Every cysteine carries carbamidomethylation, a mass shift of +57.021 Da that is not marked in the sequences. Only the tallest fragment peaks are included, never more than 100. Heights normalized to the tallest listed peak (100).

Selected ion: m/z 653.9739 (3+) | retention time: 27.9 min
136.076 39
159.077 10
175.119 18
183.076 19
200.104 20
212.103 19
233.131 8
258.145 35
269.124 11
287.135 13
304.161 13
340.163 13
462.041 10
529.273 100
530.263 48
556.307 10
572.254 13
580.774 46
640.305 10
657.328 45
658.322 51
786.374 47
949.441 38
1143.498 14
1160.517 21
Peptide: AQSAVVDEPNYQ(deam)QPQER
ID confidence: likely, 65%
Could also be: AQSAVVDEPNYQQ(deam)PQER (long shot, 25%); AQSAVVDEPNYQQPQ(deam)ER (long shot, 5%)
The doubt is over which residue is modified.
From protein: Primary cilium assembly protein FAM149B1 (FAM149B1, Q96BN6)
Fragment annotation, assuming the first:
175.119	y(1)
304.161	y(2)
529.273	y(4)
657.328	y(5)
786.374	y(6)
949.441	y(7)
1160.517	y(9)
580.774	y(9)²⁺
200.104	b(2)
287.135	b(3)
556.307	b(6)
640.305	y(5)-NH3
1143.498	y(9)-NH3
572.254	y(9)-NH3²⁺
183.076	b(2)-NH3
269.124	b(3)-H2O
340.163	b(4)-H2O
159.077	int SA
212.103	int PN
258.145	int SAV
136.076	immonium Y

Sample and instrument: The sample was prepared from Homo sapiens. For digestion, trypsin was used. Fragmented using HCD.